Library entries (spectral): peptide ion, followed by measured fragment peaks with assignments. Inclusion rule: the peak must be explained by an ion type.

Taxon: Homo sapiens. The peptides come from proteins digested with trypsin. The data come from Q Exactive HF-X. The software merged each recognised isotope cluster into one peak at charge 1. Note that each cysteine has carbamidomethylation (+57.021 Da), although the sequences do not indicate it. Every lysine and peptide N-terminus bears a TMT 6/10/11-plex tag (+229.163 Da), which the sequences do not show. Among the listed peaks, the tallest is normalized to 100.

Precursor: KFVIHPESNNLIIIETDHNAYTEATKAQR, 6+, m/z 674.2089
102.055 5 immonium E
110.072 63 immonium H
136.076 5 immonium Y
158.093 3 y1-NH3
175.119 15 y1
199.108 13 PE-CO internal
199.181 29 LI-CO internal
200.140 4 NL-CO internal
202.083 6 SN internal
215.140 6 IE-CO internal
225.099 3 DH-CO internal
227.103 14 PE internal
227.176 17 LI internal
228.135 4 NL internal
229.094 4 NN internal
230.171 20 intact tag
235.120 3 HP internal
243.135 7 IE internal
252.110 6 HN internal
253.095 5 DH internal
314.136 6 PES internal
316.126 6 SNN internal
341.219 3 NLI internal
342.178 3 NNL internal
354.142 3 TDH internal
374.216 3 y3
428.179 4 PESN internal
429.210 3 SNNL internal
542.223 7 PESNN internal
587.430 6 b1
706.504 4 a2
734.499 14 b2
805.572 16 a3
833.567 57 b3
903.560 13 y6
918.656 13 a4
946.652 73 b4
1032.603 6 y7
1055.716 37 a5
1083.711 100 b5
1133.651 15 y8
1281.812 20 a7
1296.714 19 y9
1309.807 31 b7
1367.752 28 y10
1368.843 3 a8
1378.829 9 b8-H2O
1396.839 11 b8
1481.795 39 y11
1482.888 5 a9
1492.872 18 b9-H2O
1510.883 26 b9
1596.931 26 a10
1601.827 4 y12-NH3
1607.902 18 b10-NH3
1618.855 40 y12
1624.926 77 b10
1710.015 8 a11
1720.988 9 b11-NH3
1733.882 11 y13
1738.010 24 b11
1816.915 7 y14-H2O
1834.931 20 y14
1945.959 17 y15-H2O
1963.973 22 y15
2059.039 9 y16-H2O
2077.058 27 y16
2172.131 3 y17-H2O
2190.140 16 y17
2303.226 4 y18
Confidence: confident, 99%

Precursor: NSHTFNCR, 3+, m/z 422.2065
110.071 99 immonium H
112.087 9 immonium R-NH3
120.081 13 immonium F
133.043 4 immonium C(cam)
157.109 2 y1-H2O
158.093 14 y1-NH3
175.119 37 y1
221.129 9 TF-CO internal
225.099 3 y3++
230.171 20 intact tag
247.087 2 NC-CO internal
249.124 2 TF internal
275.081 3 NC internal
316.219 6 a1
318.124 12 y2-NH3
335.150 9 y2
344.214 32 b1
403.251 33 a2
408.682 5 y6-H2O++
413.236 11 b2-H2O
431.246 52 b2
432.167 11 y3-NH3
449.193 23 y3
540.311 100 a3
568.305 18 b3
596.262 34 y4
651.342 8 b4-H2O
679.296 4 y5-H2O
697.310 26 y5
798.413 4 b5-H2O
Confidence: confident, 99%

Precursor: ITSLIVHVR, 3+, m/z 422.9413
110.071 27 immonium H
112.087 2 immonium R-NH3
157.109 1 y1-H2O
158.093 6 y1-NH3
175.119 54 y1
185.165 4 IV-CO internal
206.127 29 y3++
209.140 18 VH-CO internal
213.160 1 IV internal
230.171 29 intact tag
237.135 38 VH internal
257.161 7 y2-NH3
274.188 25 y2
315.260 14 a1
336.204 8 VHV internal
343.255 28 b1
350.218 8 IVH internal
394.221 16 y3-NH3
411.247 55 y3
416.308 2 a2
426.293 8 b2-H2O
444.303 28 b2
493.289 7 y4-NH3
503.340 17 a3
510.316 75 y4
513.325 36 b3-H2O
531.336 100 b3
606.374 2 y5-NH3
616.425 24 a4
623.401 23 y5
626.409 14 b4-H2O
644.420 50 b4
729.511 3 a5
736.486 2 y6
757.504 10 b5
Confidence: confident, 99%

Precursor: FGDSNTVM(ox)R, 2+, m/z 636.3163
112.087 8 immonium R-NH3
120.081 4 immonium F
157.109 3 y1-H2O
158.093 7 y1-NH3
175.119 34 y1
230.171 100 intact tag
258.157 4 y2-CH4SO
305.128 2 y2-NH3
349.244 9 a1
357.226 2 y3-CH4SO
377.240 9 b1
434.261 3 b2
549.288 33 b3
659.349 32 y6-CH4SO
722.370 3 a5
750.364 16 b5
823.417 8 a6
831.396 10 y8-CH4SO
833.401 15 b6-H2O
851.412 24 b6
922.485 14 a7
950.482 7 b7
1271.631 8 precursor
Confidence: confident, 99%